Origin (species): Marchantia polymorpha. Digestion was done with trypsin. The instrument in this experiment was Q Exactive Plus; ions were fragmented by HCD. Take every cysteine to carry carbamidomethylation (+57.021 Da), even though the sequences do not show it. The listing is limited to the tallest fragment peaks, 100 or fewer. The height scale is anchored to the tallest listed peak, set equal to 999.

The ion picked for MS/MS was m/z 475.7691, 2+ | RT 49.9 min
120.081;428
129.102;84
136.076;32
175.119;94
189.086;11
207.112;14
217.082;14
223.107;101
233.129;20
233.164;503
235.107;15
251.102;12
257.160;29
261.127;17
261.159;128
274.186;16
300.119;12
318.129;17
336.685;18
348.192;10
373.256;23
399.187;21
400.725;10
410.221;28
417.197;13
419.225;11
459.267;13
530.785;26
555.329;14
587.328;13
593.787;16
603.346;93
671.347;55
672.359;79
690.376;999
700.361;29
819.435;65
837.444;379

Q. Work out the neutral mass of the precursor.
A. In daltons, 949.524, from (m/z − 1.00728) × 2.

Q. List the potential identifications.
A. IFSETVVR, near certain

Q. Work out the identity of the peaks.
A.
* 120.081 = immonium F
* 175.119 = y1
* 189.086 = internal SE-CO
* 207.112 = internal FS-CO
* 217.082 = internal SE
* 233.164 = a2
* 235.107 = internal FS
* 257.160 = y2-NH3
* 261.159 = b2
* 274.186 = y2
* 300.119 = internal SET-H2O
* 318.129 = internal SET
* 336.685 = y6-H2O++
* 348.192 = b3
* 373.256 = y3
* 410.221 = y7-H2O++
* 417.197 = internal SETV
* 419.225 = y7++
* 603.346 = y5
* 690.376 = y6
* 819.435 = y7-H2O
* 837.444 = y7

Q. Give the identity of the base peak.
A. m/z 690.376 = y6; the last 6 residues (SETVVR), charge 1+.

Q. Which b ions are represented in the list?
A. b2 and b3.

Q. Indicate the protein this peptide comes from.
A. Thioredoxin reductase (AXG93_4273s1090, A0A176VHL8), residues 432 to 439 (not unique: other genes encoding it, 1).